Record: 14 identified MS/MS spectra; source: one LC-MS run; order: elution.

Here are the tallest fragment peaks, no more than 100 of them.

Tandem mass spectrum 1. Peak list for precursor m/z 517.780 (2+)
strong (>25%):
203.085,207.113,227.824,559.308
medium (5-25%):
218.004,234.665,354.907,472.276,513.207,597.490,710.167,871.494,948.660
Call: YAQLSPEVK
How sure: 0.90
Competing matches: none in contention
Chemical formula: C47H75N11O15; Matched intensity: 26%
Assigned peaks: a2 at 207.113; y5 at 559.308; y4 at 472.276; y8 at 871.494

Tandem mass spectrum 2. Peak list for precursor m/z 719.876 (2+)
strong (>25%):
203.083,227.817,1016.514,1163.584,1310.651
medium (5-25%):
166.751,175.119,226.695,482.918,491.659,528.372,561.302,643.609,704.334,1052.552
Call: KFFNQNVSLEGR
How sure: 0.90
Competing matches: none in contention
Chemical formula: C64H99N19O19; Matched intensity: 31%
Assigned peaks: y10 at 1163.584; y11 at 1310.651; y9 at 1016.514; y5 at 561.302; y1 at 175.119

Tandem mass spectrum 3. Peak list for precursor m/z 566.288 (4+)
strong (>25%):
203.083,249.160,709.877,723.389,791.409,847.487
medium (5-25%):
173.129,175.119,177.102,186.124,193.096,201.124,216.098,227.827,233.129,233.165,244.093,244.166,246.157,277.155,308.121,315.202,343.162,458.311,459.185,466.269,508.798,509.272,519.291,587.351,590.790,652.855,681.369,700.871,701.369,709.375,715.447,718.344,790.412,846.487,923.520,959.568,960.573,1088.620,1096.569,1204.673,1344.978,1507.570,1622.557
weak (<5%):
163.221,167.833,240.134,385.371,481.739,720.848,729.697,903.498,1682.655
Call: GKQKYDNQFAPYVGFGFAPK
How sure: 0.90
Competing matches: none in contention
Chemical formula: C108H152N26O28; Matched intensity: 13%
Assigned peaks: y7 at 723.389; y2 at 244.166; b2 at 186.124; y5 at 519.291; y3 at 315.202; b10²⁺ at 590.790; b8²⁺ at 481.739; b12²⁺ at 720.848

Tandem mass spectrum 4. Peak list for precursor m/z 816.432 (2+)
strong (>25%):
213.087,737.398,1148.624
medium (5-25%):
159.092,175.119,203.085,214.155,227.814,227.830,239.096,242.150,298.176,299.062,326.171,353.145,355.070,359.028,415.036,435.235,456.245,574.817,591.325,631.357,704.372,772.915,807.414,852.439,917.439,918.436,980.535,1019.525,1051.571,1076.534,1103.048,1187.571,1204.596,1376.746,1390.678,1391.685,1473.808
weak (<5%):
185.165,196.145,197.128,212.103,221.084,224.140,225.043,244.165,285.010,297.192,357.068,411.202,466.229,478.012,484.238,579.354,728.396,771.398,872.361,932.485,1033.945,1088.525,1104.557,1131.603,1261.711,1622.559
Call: SAPDLPAKNFTAMLR
How sure: 0.99
Competing matches: none in contention
Chemical formula: C72H118N20O21S; Matched intensity: 54%
Assigned peaks: y10 at 1148.624; int PD at 213.087; y13²⁺ at 737.398; y10²⁺ at 574.817; int AM at 203.085; y11²⁺ at 631.357; int PDL at 326.171; y7 at 852.439; y9 at 1051.571; y1 at 175.119; y8 at 980.535; y14²⁺ at 772.915; a5 at 456.245; y12 at 1376.746; y5 at 591.325; b4-H2O at 353.145; int PAK at 297.192; y13-H2O²⁺ at 728.396; y10-NH3 at 1131.603; y11 at 1261.711; b5-H2O at 466.229; b5 at 484.238

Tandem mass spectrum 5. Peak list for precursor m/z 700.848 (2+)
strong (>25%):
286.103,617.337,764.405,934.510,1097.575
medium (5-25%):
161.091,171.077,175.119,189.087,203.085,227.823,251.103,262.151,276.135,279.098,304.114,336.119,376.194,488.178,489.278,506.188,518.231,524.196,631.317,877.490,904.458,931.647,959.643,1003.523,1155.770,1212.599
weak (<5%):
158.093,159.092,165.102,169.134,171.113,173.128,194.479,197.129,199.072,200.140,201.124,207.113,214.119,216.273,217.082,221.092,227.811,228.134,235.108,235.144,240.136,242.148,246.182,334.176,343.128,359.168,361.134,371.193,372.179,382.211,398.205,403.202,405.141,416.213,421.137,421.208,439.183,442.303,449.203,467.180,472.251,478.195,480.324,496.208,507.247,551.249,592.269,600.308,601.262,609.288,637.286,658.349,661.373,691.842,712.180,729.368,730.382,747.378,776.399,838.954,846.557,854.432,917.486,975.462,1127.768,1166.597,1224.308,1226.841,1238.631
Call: YAYVQDMIIER
How sure: 0.90
Competing matches: none in contention
Chemical formula: C63H97N15O19S; Matched intensity: 7%
Assigned peaks: y1 at 175.119; y7 at 904.458; y8 at 1003.523; y6 at 776.399; b2 at 235.108; a2 at 207.113; y9 at 1166.597; prec-H2O²⁺ at 691.842; y5 at 661.373; y1-NH3 at 158.093

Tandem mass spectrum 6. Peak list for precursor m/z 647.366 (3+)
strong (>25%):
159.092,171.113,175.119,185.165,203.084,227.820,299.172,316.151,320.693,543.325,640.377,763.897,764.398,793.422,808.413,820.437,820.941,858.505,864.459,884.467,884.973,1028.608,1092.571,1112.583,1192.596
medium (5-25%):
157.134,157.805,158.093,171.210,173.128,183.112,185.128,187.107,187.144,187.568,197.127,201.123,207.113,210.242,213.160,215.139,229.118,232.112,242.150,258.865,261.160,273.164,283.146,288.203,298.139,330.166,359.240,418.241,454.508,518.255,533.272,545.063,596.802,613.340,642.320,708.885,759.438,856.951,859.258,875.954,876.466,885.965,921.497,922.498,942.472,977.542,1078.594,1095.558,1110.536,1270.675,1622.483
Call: LVAADGEQKGIVSLAEALR
How sure: 0.90
Competing matches: none in contention
Chemical formula: C84H146N24O28; Matched intensity: 23%
Assigned peaks: y17²⁺ at 864.459; y16-NH3²⁺+i at 820.941; y16-NH3²⁺ at 820.437; a2 at 185.165; y1 at 175.119; y10 at 1028.608; y8 at 858.505; b2 at 213.160; y7 at 759.438; y1-NH3 at 158.093; int VAA at 242.150; y2 at 288.203; y3 at 359.240

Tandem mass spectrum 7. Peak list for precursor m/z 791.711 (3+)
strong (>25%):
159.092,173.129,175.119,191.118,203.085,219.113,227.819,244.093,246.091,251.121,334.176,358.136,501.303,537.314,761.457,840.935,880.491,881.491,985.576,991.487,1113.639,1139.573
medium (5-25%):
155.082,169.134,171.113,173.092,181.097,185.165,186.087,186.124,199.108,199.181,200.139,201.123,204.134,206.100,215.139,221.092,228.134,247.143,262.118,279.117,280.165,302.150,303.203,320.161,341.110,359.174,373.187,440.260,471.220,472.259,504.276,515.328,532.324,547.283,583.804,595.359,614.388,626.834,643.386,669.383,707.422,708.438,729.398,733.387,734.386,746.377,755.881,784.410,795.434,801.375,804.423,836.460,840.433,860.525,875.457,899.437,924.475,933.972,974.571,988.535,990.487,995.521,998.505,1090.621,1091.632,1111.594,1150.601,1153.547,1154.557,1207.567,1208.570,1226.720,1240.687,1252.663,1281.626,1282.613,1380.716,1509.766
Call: MFNDWGIEQLGSAEYKESIR
How sure: 0.99
Competing matches: none in contention
Chemical formula: C105H157N27O34S; Matched intensity: 18%
Assigned peaks: y10 at 1139.573; a2 at 251.121; imm. W at 159.092; y1 at 175.119; y15²⁺+i at 840.935; y11 at 1252.663; y15²⁺ at 840.433; y6 at 795.434; y7 at 924.475; y13 at 1509.766; y12 at 1380.716; y8 at 995.521; y11²⁺ at 626.834; y4 at 504.276; b2 at 279.117; y13-H2O²⁺ at 746.377

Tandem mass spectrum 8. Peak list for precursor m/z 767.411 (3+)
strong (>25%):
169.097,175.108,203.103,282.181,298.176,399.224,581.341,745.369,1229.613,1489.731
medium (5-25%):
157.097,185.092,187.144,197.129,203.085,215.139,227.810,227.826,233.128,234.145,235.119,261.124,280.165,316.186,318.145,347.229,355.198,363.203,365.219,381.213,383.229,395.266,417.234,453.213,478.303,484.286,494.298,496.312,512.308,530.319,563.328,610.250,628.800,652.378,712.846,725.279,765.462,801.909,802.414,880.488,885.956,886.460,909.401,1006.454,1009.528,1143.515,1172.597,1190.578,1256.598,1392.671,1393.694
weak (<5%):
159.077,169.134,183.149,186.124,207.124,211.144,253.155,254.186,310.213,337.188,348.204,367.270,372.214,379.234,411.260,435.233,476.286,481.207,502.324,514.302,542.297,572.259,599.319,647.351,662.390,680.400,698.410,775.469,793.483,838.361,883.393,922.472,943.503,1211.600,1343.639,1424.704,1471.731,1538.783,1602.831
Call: TTITLPALPYGYEDLAPHISK
How sure: 0.99
Competing matches: none in contention
Chemical formula: C107H166N24O32; Matched intensity: 79%
Assigned peaks: y13 at 1489.731; int PA at 169.097; y5 at 581.341; int LPA at 282.181; b4-H2O at 399.224; y13²⁺ at 745.369; b3-H2O at 298.176; b2 at 203.103; y11 at 1229.613; a2 at 175.108; y6 at 652.378; b2-H2O at 185.092; b4 at 417.234; int TI at 215.139; int PY-CO at 233.128; y16²⁺+i at 886.460; int TI-H2O at 197.129; y12 at 1392.671; int TI-CO at 187.144; y8 at 880.488; y16²⁺ at 885.956; y7 at 765.462; y2 at 234.145; y9 at 1009.528; int PY at 261.124; y14²⁺+i at 802.414; int PH at 235.119; y14²⁺ at 801.909; int TLPA at 383.229; b3 at 316.186; int PYG at 318.145; b5-H2O at 512.308; int PYGYED at 725.279; y10 at 1172.597; int PYGYE at 610.250; y3 at 347.229; int LPAL at 395.266; y5-H2O at 563.328; y4 at 484.286; b5 at 530.319; y13-H2O at 1471.731; int PYGY at 481.207; int PALPYG at 599.319; b7-H2O at 680.400; b8-H2O at 793.483; int PHI at 348.204; int PALPY at 542.297; a5 at 502.324; int LP at 211.144; int PALP at 379.234; y11-H2O at 1211.600; int LP-CO at 183.149; b7 at 698.410; int PHIS at 435.233; int PH-CO at 207.124

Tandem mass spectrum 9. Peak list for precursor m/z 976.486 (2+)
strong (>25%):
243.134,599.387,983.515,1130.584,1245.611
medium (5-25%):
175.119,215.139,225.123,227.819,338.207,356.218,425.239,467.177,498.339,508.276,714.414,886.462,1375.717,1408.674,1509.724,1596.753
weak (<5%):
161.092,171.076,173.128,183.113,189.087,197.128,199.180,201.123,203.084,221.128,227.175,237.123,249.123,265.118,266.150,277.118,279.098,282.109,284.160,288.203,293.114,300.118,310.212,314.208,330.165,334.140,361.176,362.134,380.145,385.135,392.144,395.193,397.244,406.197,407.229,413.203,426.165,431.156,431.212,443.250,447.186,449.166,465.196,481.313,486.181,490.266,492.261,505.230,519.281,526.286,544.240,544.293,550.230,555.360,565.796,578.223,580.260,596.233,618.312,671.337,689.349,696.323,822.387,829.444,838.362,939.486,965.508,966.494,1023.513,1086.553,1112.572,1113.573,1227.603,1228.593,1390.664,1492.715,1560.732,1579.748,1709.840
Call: ELLSTYDFPGDDTPIIR
How sure: 0.99
Competing matches: none in contention
Chemical formula: C88H134N20O30; Matched intensity: 82%
Assigned peaks: y9 at 983.515; y10 at 1130.584; b2 at 243.134; y11 at 1245.611; y5 at 599.387; a2 at 215.139; y12 at 1408.674; y14 at 1596.753; y6 at 714.414; y4 at 498.339; y13 at 1509.724; b3-H2O at 338.207; y1 at 175.119; y8 at 886.462; int STYD at 467.177; b3 at 356.218; b4-H2O at 425.239; b2-H2O at 225.123; int TYD at 380.145; y9²⁺ at 492.261; int LS at 201.123; y9-NH3 at 966.494; int ST-H2O at 171.076; b5-H2O at 526.286; int ST at 189.087; y7 at 829.444; y9-H2O at 965.508; int YD at 279.098; int TY-CO at 237.123; y2 at 288.203; int LS-H2O at 183.113; b4 at 443.250; y15 at 1709.840; y10-H2O+i at 1113.573; y11-NH3 at 1228.593; y10²⁺ at 565.796; y4-NH3 at 481.313; int TY at 265.118; y10-H2O at 1112.572; int TYD-H2O at 362.134; int ST-CO at 161.092; int PGDDT at 486.181; b7 at 822.387; int PGDD at 385.135; int YDF at 426.165; int LS-CO at 173.128; b5 at 544.293; int LL at 227.175; int LL-CO at 199.180; y12-NH3²⁺ at 696.323; int LLS at 314.208; y11-H2O at 1227.603; y12-H2O at 1390.664; b6-H2O at 689.349

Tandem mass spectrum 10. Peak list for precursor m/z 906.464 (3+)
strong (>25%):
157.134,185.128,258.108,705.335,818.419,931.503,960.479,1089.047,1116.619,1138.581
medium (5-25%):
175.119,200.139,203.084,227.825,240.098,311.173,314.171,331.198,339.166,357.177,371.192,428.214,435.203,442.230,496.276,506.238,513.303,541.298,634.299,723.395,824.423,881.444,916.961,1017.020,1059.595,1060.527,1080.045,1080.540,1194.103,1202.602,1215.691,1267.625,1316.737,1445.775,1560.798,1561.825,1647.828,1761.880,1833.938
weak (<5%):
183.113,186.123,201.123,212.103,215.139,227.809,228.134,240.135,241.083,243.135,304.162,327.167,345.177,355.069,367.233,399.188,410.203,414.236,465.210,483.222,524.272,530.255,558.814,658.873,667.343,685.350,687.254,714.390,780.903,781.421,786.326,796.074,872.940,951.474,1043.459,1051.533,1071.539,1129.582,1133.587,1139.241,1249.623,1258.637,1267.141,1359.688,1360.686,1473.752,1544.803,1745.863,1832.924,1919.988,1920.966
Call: AIEQVGSISANSDETVGKLIAQAMER
How sure: 0.99
Competing matches: none in contention
Chemical formula: C113H193N33O42S; Matched intensity: 86%
Assigned peaks: y21²⁺ at 1089.047; y18²⁺ at 960.479; a2 at 157.134; y10 at 1116.619; y6 at 705.335; y22²⁺ at 1138.581; int EQ at 258.108; b2 at 185.128; y8 at 931.503; y7 at 818.419; b4 at 442.230; int EQ-H2O at 240.098; b3 at 314.171; y19²⁺ at 1017.020; y17²⁺ at 916.961; y21-NH3²⁺ at 1080.540; y20²⁺ at 1060.527; y16²⁺ at 881.444; y12 at 1316.737; y11 at 1215.691; y1 at 175.119; y4 at 506.238; b5 at 541.298; y13 at 1445.775; int EQV-H2O at 339.166; y5 at 634.299; y21-H2O²⁺ at 1080.045; y15 at 1647.828; y23-NH3²⁺ at 1194.103; y15²⁺ at 824.423; y14 at 1560.798; y9 at 1059.595; int IEQ at 371.192; y16 at 1761.880; y23²⁺ at 1202.602; a5 at 513.303; int QV-CO at 200.139; int EQV at 357.177; int AM at 203.084; y13²⁺ at 723.395; y3 at 435.203; y17+i at 1833.938; y18-H2O²⁺ at 951.474; b5-NH3 at 524.272; int QV at 228.134; y24²⁺ at 1267.141; y12²⁺ at 658.873; y22-H2O²⁺ at 1129.582; int SI-H2O at 183.113; y17 at 1832.924; int IE at 243.135; y2 at 304.162; y20-H2O²⁺ at 1051.533; a4 at 414.236; y10²⁺ at 558.814; b7 at 685.350; int GK at 186.123; y14²⁺ at 780.903; y13-H2O²⁺ at 714.390; b7-H2O at 667.343; b23-NH3²⁺ at 1133.587; int IE-CO at 215.139; int SI at 201.123; int GSIS at 345.177

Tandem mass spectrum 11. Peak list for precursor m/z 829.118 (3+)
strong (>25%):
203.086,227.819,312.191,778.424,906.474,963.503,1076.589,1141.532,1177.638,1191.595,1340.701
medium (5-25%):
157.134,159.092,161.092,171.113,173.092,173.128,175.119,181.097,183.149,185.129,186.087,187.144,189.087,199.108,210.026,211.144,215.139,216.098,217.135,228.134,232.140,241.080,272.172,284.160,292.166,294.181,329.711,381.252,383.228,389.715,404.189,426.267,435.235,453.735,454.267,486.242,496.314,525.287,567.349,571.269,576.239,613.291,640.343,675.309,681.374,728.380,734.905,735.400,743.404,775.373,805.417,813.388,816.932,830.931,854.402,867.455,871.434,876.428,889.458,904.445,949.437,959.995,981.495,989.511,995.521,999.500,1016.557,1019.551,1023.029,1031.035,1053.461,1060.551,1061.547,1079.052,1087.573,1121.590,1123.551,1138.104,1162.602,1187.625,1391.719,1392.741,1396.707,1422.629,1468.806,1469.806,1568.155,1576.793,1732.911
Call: IPTLAAWTYKYTIGQPFVYPR
How sure: 0.99
Competing matches: none in contention
Chemical formula: C122H177N27O29; Matched intensity: 57%
Assigned peaks: y6 at 778.424; y8 at 963.503; y10 at 1177.638; y11 at 1340.701; y7 at 906.474; y9 at 1076.589; b3 at 312.191; int PTLA at 383.228; y3 at 435.235; b3-H2O at 294.181; imm. W at 159.092; y1 at 175.119; int PT at 199.108; y2 at 272.172; y5 at 681.374; b2 at 211.144; int TL-CO at 187.144; y12+i at 1469.806; y16²⁺ at 995.521; y12 at 1468.806; int LA at 185.129; int PT-H2O at 181.097; y6²⁺ at 389.715; y18²⁺ at 1087.573; a2 at 183.149; int TL at 215.139; int IG at 171.113; int PTLAAW at 640.343; int YK at 292.166; y7-NH3 at 889.458; y19²⁺ at 1138.104; y17²⁺ at 1031.035; y15²⁺ at 959.995; b12-H2O at 1391.719; int PTLAA at 454.267; y12²⁺+i at 735.400; int GQ at 186.087; y14 at 1732.911; b12-NH3 at 1392.741; y12²⁺ at 734.905; y18-NH3²⁺ at 1079.052; b5 at 496.314; b6 at 567.349; int LA-CO at 157.134

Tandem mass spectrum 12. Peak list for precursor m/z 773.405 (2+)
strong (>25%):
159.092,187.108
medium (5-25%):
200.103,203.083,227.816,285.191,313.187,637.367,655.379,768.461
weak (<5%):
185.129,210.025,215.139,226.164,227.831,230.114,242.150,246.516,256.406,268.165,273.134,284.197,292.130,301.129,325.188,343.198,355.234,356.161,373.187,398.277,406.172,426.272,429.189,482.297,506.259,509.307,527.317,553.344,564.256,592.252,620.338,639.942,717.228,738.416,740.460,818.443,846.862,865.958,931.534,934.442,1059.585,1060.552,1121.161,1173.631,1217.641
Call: AAGLLTQIYQNWPA
How sure: 0.99
Competing matches: none in contention
Chemical formula: C72H108N18O20; Matched intensity: 76%
Assigned peaks: y2 at 187.108; imm. W at 159.092; b8 at 768.461; b4 at 313.187; a4 at 285.191; b3 at 200.103; b7-H2O at 637.367; b7 at 655.379; int LTQ at 343.198; int AGLL at 355.234; b5 at 426.272; int QI at 242.150; int TQ at 230.114; int YQ at 292.130; b11 at 1173.631; b6 at 527.317; int NW-CO at 273.134; int YQN at 406.172; int GLL at 284.197; int LTQ-H2O at 325.188; y3 at 373.187; b6-H2O at 509.307; int YQNW at 592.252; b9 at 931.534; b10 at 1059.585; int TQIY at 506.259; int NW at 301.129; int LT at 215.139; int QNW at 429.189; a5 at 398.277

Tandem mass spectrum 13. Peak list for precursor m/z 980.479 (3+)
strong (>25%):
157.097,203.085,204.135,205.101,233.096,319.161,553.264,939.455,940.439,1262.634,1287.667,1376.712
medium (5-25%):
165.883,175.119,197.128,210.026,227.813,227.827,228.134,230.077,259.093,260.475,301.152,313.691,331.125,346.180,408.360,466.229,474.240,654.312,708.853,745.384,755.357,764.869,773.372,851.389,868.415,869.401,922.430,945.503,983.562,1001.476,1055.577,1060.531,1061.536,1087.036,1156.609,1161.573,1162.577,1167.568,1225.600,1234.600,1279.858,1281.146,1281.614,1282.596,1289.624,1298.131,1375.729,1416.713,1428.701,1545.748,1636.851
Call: TMLQADINRLMEELDNIANTTSFNGK
How sure: 0.90
Competing matches: none in contention
Chemical formula: C123H203N35O44S2; Matched intensity: 38%
Assigned peaks: b2 at 233.096; y17-NH3²⁺ at 940.439; a2 at 205.101; y9 at 939.455; y2 at 204.135; b11 at 1287.667; b3 at 346.180; b12²⁺ at 708.853; b10 at 1156.609; b12 at 1416.713; y9-NH3 at 922.430; y12 at 1281.614; y8 at 868.415; b13 at 1545.748; b13-NH3²⁺ at 764.869; y8-NH3 at 851.389; b4 at 474.240; y3-NH3 at 301.152
Looks chimeric with: GLGVVGLDTGLPVINGVLTTDSIEQAIER (3+, m/z 979.54): y1 at 175.119; b3 at 228.134; y6 at 745.384; y8 at 945.503; y9 at 1060.531; y10 at 1161.573

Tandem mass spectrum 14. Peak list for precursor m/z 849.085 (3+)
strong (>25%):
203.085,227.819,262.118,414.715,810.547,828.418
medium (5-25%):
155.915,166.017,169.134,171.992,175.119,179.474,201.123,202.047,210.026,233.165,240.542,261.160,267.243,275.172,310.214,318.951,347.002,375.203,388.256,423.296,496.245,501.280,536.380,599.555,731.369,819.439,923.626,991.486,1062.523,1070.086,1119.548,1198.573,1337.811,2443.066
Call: FNLPVFTFIDTMGAYPGIGAEER
How sure: 0.90
Competing matches: none in contention
Chemical formula: C118H173N27O34S; Matched intensity: 42%
Assigned peaks: y8 at 828.418; b2 at 262.118; y8²⁺ at 414.715; y11 at 1119.548; y7 at 731.369; int LPV at 310.214; y1 at 175.119; y9 at 991.486; y10 at 1062.523; b7 at 819.439; b3 at 375.203; y9²⁺ at 496.245

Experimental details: Digested with trypsin. Measurements were performed with Orbitrap Exploris 240 as the instrument.